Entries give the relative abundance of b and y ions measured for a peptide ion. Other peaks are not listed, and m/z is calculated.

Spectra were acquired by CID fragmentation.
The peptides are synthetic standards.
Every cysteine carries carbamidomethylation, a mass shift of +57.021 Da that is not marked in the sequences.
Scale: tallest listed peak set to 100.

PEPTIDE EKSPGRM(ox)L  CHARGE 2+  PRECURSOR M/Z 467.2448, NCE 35
221.62:17 [b4++] / 258.14:15 [b2] / 279.14:7 [y2] / 328.18:4 [b6++] / 338.68:4 [y6++] /
345.18:21 [b3] / 401.70:30 [b7++] / 402.72:30 [y7++] / 435.24:100 [y3] / 442.23:4 [b4] /
492.26:2 [y4] / 589.31:67 [y5] / 655.35:3 [b6] / 676.34:67 [y6] / 802.39:2 [b7] /
804.44:3 [y7]

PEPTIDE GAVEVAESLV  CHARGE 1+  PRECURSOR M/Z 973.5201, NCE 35
456.25:2 [b5] / 518.28:1 [y5] / 527.28:3 [b6] / 617.35:2 [y6] / 656.33:12 [b7] /
743.36:20 [b8] / 746.39:1 [y7] / 856.44:100 [b9]

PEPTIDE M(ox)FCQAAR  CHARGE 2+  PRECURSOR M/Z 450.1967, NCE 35
175.12:64 [y1] / 223.13:1 [y4++] / 246.16:42 [y2] / 295.11:43 [b2] / 303.14:10 [y5++] /
317.19:30 [y3] / 376.68:4 [y6++] / 445.25:29 [y4] / 455.14:9 [b3] / 583.20:13 [b4] /
605.28:100 [y5] / 654.24:14 [b5] / 725.27:44 [b6] / 752.35:20 [y6]

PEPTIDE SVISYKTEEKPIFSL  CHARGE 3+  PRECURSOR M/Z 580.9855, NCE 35
187.11:4 [b2] / 300.19:2 [b3] / 519.26:8 [b9++] / 532.29:2 [y9++] / 677.87:2 [y11++] /
678.38:3 [b6] / 688.38:1 [b12++] / 721.38:24 [y12++] / 761.91:7 [b13++] / 777.92:100 [y13++] /
779.43:36 [b7] / 805.43:13 [b14++]

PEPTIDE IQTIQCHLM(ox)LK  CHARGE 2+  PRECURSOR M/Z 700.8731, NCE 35
242.15:23 [b2] / 260.20:13 [y2] / 343.20:29 [b3] / 407.23:19 [y3] / 441.22:16 [b7++] /
456.28:13 [b4] / 473.24:6 [y7++] / 497.76:6 [b8++] / 520.32:19 [y4] / 529.78:6 [y8++] /
571.28:32 [b9++] / 580.30:100 [y9++] / 584.34:10 [b5] / 627.82:16 [b10++] / 644.33:26 [y10++] /
657.38:35 [y5] / 744.37:3 [b6] / 817.41:48 [y6] / 881.43:26 [b7] / 945.46:68 [y7] /
994.51:32 [b8] / 1058.55:29 [y8] / 1141.55:26 [b9] / 1159.60:84 [y9] / 1254.63:16 [b10]

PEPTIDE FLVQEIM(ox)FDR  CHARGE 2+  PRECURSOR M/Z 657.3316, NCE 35
261.16:44 [b2] / 290.15:8 [y2] / 360.23:18 [b3] / 437.21:32 [y3] / 477.72:11 [y7++] /
488.29:11 [b4] / 527.26:64 [y8++] / 584.25:55 [y4] / 617.33:24 [b5] / 697.33:53 [y5] /
730.41:16 [b6] / 826.38:80 [y6] / 877.45:15 [b7] / 954.43:100 [y7] / 1024.52:7 [b8] /
1053.50:63 [y8] / 1139.54:10 [b9] / 1166.59:1 [y9]